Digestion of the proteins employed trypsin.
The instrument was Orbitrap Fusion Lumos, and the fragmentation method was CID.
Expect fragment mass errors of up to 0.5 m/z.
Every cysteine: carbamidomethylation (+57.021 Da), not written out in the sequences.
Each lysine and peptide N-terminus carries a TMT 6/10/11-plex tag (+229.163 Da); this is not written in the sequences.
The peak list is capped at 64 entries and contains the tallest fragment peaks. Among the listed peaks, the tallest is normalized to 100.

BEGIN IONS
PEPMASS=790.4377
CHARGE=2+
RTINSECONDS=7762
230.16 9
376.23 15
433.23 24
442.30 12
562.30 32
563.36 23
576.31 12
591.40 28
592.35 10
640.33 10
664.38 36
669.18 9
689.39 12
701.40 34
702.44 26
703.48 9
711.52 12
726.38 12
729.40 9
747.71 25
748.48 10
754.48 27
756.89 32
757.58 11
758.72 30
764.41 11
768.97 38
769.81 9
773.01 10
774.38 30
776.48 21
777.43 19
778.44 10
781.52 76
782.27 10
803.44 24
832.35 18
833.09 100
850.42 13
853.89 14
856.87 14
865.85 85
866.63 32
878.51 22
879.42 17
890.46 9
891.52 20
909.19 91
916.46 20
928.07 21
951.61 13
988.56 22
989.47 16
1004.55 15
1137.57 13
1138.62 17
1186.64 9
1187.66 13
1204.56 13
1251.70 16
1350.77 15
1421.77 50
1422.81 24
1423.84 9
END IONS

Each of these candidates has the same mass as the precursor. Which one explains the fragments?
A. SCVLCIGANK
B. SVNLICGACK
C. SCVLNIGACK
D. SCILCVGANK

Best fit: C

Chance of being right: 0.99
Matched peaks: 376.23 = y1 | 664.38 = y4 | 891.52 = y6 | 1004.55 = y7 | 576.31 = b3 | 689.39 = b4 | 803.44 = b5 | 916.46 = b6 | 1204.56 = b9 | 1186.64 = b9-H2O | 1187.66 = b9-NH3 | 781.52 = precursor-H2O²⁺